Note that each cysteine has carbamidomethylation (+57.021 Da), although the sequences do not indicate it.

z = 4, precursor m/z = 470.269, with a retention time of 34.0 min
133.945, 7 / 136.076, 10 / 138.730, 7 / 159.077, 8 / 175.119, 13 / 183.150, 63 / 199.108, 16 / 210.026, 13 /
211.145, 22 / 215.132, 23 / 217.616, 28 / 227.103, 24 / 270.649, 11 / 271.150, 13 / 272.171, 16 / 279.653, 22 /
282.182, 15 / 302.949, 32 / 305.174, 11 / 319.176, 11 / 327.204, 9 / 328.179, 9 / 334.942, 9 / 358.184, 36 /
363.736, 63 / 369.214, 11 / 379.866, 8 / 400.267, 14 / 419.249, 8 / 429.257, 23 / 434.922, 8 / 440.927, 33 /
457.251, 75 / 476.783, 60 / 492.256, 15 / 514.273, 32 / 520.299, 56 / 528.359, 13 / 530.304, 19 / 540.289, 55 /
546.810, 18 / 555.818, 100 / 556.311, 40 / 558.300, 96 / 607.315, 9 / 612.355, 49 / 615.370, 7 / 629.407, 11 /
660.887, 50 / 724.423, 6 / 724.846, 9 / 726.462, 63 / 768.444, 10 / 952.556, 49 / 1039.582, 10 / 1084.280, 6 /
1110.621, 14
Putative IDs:
1. RNSVTPLASPEPTKKPR (0.99)
PTMs: none
Monoisotopic mass: 1877.0483 Da
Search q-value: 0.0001
Precursor neutral mass: 1877.047 Da
Peak identities:
int. AS: 159.077
y1: 175.119
int. PL-CO: 183.150
int. TP: 199.108
int. PL: 211.145
int. PE: 227.103
b5-H2O 2+: 270.649
b2: 271.150
y2: 272.171
b5 2+: 279.653
int. PLA: 282.182
b6-H2O 2+: 319.176
int. PTK: 327.204
b6 2+: 328.179
b3: 358.184
y6 2+: 363.736
int. PLAS: 369.214
y3: 400.267
y7-H2O 2+: 419.249
a4: 429.257
y12 3+: 440.927
b4: 457.251
y8 2+: 476.783
y9 2+: 520.299
y4: 528.359
a5: 530.304
b5-H2O: 540.289
y10-H2O 2+: 546.810
y10 2+: 555.818
b5: 558.300
y11 2+: 612.355
y5: 629.407
y12 2+: 660.887
y6: 726.462
b7: 768.444
y8: 952.556
y9: 1039.582
y10: 1110.621

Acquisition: Biological source: Homo sapiens. Recorded for this sample: strain: HEK293; material: cells; extract: FLAG immunoprecipitation. Protein cleavage by trypsin. The spectra come from Q Exactive HF, and fragmentation was by HCD.